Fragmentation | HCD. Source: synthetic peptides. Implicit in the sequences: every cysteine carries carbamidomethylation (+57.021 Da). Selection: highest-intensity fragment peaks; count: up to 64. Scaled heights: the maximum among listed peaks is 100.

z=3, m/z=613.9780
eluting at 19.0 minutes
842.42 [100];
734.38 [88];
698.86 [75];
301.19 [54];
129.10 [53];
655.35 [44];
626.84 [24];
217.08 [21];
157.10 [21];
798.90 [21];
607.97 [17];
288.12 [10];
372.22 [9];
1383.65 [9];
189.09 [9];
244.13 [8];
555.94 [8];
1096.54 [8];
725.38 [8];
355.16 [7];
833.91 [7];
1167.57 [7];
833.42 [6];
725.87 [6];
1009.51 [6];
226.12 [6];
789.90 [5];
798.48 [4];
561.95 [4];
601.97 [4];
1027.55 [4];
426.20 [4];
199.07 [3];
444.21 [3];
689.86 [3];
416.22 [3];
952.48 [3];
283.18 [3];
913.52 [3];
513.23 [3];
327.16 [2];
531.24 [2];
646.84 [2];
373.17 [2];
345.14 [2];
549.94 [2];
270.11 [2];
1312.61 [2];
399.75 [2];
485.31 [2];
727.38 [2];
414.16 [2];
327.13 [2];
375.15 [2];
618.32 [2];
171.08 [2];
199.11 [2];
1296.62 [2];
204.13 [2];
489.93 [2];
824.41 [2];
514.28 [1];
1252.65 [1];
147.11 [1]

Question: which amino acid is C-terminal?
K, lysine.

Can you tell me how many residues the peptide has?
The peptide is 19 residues long.

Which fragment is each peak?
y1 +K (147.11); y2 +G (204.13); y3 +P (301.19); y4 +A (372.22); y5 +L (485.31); y8 +GKQ (798.48); y8++ (399.75); y10 +ND (1027.55); y10++ (514.28); y12++ +PQ (626.84); y13++ +G (655.35); y14++ +S (698.86); y15++ +A (734.38); y16++ +E (798.90); y17++ +S (842.42); y17+++ (561.95); b2 +GV (157.10); b3 +S (244.13); b4 +E (373.17); b5 +A (444.21); b6 +S (531.24); y3-H2O (283.18); y12-NH3++ (618.32); y13-NH3++ (646.84); y14-H2O++ (689.86); y15-H2O++ (725.38); y15-NH3++ (725.87); y16-H2O++ (789.90); y17-H2O++ (833.42); y17-NH3++ (833.91); b3-H2O (226.12); b4-H2O (355.16); b5-H2O (426.20); b6-H2O (513.23); a2 (129.10); a5 (416.22); p-H2O+++ (607.97); internal SE-CO (189.09); internal SE-H2O (199.07); internal SE (217.08); internal SEA-H2O (270.11); internal SEA (288.12); internal SEAS (375.15)

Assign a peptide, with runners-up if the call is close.
GVSEASGPQNDGKQLAPGK
How sure: confident